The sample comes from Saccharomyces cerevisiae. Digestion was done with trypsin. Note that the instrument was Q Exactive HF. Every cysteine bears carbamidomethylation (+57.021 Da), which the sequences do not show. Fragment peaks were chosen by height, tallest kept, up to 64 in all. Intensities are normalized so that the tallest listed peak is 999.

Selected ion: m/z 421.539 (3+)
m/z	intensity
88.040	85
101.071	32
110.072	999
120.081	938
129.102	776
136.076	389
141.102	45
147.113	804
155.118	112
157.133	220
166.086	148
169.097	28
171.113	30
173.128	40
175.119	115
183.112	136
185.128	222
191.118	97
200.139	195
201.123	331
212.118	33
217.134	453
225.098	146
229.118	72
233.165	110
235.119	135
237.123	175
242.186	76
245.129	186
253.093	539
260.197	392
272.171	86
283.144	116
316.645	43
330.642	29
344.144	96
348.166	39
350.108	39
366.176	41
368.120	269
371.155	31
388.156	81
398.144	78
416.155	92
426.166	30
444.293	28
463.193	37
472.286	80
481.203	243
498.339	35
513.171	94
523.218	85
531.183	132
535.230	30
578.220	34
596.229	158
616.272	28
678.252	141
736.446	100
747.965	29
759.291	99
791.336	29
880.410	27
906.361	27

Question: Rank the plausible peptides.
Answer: PFYDHDIDIK [99%]

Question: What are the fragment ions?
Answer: 88.040 = Imm-D | 110.072 = Imm-H | 120.081 = Imm-F | 129.102 = y1-18 | 136.076 = Imm-Y | 147.113 = y1 | 201.123 = int(DI-28) | 217.134 = a2 | 225.098 = int(DH-28) | 229.118 = int(DI) | 242.186 = y2-18 | 245.129 = b2 | 253.093 = int(DH) | 260.197 = y2 | 330.642 = b5^2+ | 344.144 = int(DID) | 366.176 = int(HDI) | 368.120 = int(DHD) | 388.156 = b6^2+ | 416.155 = int(YDH) | 426.166 = int(FYD) | 481.203 = int(DHDI) | 523.218 = b4 | 531.183 = int(YDHD)

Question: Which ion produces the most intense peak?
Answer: The peak at m/z 110.072 is Imm-H: the immonium ion of histidine.

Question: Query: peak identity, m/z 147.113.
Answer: m/z 147.113: y1, the last residue (K), charge 1+.

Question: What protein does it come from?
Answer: NADP-dependent alcohol dehydrogenase 6 (ADH6, Q04894), residues 30 to 39.